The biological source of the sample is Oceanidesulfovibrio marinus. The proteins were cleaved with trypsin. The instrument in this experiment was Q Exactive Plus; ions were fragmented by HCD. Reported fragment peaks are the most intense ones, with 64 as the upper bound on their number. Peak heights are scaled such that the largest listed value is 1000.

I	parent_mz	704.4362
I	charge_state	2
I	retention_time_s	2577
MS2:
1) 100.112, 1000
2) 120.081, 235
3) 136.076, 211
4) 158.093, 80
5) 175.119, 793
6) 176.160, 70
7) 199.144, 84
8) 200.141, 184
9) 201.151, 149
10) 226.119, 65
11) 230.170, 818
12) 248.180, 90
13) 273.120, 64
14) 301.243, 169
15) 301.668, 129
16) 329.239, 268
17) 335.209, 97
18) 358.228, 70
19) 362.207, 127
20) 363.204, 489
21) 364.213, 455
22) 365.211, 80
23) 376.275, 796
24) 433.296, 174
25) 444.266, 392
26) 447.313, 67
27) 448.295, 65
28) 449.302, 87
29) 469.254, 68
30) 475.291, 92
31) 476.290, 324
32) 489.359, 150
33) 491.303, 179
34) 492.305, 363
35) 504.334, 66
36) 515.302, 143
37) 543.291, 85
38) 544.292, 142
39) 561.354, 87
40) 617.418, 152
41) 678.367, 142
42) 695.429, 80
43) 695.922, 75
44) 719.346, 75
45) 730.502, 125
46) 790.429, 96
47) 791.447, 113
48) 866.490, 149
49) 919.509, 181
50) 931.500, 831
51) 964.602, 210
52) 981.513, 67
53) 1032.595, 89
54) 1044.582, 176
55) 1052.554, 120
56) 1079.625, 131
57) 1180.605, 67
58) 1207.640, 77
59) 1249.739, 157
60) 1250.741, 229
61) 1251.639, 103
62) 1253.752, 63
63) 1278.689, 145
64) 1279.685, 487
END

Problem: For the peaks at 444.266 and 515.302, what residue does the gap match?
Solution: Delta = 71.036; match: alanine (A) (residue mass 71.037).

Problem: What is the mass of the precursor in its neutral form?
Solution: Subtract 1.00728 from the m/z and multiply the result by 2: 1406.858 Da.

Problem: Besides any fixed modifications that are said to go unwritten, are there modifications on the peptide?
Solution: Yes - a TMT 6/10/11-plex tag on the N-terminus and a TMT 6/10/11-plex tag on K8.

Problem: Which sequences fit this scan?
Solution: [TMT6plex]-VDAYLQLK[TMT6plex]
Est. probability: 99%

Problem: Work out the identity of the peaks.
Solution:
* 136.076 = Imm-Y
* 230.170 = tag ion
* 301.243 = a1
* 329.239 = b1
* 376.275 = y1
* 444.266 = b2
* 489.359 = y2
* 515.302 = b3
* 617.418 = y3
* 678.367 = b4
* 695.429 = precursor-H2O^2
* 695.922 = precursor-NH3^2
* 730.502 = y4
* 791.447 = b5
* 919.509 = b6
* 964.602 = y6
* 1032.595 = b7
* 1079.625 = y7
Apparently also in the isolation window: [TMT6plex]-QADFVFAAVGR/2 at m/z 705.39, with y1 175.119, b3 544.292, b5 790.429, y8 866.490, y9 981.513, y10 1052.554